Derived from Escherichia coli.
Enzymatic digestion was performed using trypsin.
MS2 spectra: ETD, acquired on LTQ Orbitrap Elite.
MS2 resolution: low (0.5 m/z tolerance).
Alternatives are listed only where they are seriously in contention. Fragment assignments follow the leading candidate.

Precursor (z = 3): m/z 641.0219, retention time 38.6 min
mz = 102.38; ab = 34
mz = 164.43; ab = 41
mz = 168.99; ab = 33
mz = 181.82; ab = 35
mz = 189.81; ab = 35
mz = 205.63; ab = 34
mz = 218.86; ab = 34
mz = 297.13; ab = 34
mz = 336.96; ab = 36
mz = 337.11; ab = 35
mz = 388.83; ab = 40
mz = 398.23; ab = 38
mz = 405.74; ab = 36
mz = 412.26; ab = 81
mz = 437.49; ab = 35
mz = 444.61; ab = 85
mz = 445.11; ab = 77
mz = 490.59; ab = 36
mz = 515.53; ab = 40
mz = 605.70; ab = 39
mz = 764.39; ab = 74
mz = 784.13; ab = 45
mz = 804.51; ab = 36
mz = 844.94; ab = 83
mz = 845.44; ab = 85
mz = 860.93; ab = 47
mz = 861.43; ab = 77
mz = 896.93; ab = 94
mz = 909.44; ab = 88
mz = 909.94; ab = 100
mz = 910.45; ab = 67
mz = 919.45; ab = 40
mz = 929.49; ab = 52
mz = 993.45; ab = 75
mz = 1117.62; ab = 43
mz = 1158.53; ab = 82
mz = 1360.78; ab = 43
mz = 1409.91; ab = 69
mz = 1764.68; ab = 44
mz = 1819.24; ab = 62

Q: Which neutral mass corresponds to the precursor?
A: 1920.044 Da, i.e. (m/z − 1.00728) × 3.

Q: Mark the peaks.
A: 412.26 is z4 | 515.53 is c9 2+ | 764.39 is z7 | 845.44 is z15 2+ | 861.43 is c15 2+ | 896.93 is c16 2+ | 909.94 is z16 2+ | 929.49 is c8 | 993.45 is z9 | 1158.53 is c10

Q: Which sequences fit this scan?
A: SELIERLATQQSHIPAK, confident, 99%

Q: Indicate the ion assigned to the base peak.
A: Ion z16 2+ is the peak at m/z 909.94: the last 16 residues (ELIERLATQQSHIPAK), charge 2+.

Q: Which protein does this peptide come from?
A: Integration host factor subunit beta (ihfB, P0A6Y3), residues 4 to 20.